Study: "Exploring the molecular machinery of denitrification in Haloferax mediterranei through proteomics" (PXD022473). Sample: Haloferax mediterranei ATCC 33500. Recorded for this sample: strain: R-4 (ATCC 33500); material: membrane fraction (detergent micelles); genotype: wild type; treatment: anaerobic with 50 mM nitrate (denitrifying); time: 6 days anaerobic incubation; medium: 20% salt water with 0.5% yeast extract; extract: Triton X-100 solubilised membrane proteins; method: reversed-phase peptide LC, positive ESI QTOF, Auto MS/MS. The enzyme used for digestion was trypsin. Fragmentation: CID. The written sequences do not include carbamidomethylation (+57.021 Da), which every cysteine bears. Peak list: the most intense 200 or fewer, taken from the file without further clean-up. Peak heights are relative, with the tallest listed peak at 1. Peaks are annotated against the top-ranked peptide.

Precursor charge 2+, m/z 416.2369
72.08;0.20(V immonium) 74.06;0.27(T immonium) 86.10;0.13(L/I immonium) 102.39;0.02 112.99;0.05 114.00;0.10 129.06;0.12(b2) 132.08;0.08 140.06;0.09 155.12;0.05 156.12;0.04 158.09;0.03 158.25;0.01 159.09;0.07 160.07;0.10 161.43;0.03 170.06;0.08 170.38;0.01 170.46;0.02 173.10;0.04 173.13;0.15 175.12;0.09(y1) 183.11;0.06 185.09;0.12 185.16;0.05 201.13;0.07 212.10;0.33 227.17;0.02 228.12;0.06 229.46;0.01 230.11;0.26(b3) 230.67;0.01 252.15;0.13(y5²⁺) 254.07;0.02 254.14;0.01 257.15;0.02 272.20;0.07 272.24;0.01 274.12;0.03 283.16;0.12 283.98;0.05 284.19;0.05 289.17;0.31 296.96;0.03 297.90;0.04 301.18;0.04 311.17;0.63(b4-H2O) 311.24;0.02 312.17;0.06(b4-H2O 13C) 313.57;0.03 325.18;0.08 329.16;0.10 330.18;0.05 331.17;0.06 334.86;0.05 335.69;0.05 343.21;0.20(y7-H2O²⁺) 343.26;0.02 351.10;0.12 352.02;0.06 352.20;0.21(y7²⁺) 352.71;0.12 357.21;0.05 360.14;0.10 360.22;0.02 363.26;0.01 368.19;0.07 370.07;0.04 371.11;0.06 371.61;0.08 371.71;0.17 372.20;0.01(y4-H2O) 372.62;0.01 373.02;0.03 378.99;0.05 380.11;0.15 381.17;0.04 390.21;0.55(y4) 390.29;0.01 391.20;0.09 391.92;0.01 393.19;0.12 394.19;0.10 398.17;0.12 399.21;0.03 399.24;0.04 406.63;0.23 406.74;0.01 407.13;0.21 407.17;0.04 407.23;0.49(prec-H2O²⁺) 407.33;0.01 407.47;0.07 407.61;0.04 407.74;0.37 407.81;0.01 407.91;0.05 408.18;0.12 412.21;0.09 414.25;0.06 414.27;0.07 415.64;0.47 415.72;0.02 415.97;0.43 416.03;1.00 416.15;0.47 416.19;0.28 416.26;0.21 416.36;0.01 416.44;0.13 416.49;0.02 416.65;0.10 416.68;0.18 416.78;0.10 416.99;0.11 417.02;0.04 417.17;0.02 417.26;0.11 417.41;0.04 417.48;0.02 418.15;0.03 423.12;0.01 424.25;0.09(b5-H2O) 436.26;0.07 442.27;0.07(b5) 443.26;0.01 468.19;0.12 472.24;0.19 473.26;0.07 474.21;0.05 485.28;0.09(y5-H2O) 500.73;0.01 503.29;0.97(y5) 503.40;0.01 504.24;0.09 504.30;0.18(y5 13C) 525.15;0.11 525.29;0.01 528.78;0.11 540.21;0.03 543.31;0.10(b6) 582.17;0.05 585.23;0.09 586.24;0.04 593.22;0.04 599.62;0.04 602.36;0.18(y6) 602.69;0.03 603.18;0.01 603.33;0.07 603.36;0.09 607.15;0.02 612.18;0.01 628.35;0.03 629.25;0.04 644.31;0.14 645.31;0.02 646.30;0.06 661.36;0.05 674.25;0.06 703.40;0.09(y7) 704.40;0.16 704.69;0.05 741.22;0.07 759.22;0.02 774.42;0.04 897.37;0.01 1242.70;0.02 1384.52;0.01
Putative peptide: GATVLTGGR (0.99)
Elemental formula: C34H62N12O12 | Cleavages seen: 6 of 8 | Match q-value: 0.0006 | Species: Haloferax mediterranei | Order not shown by the fragments: G1-A2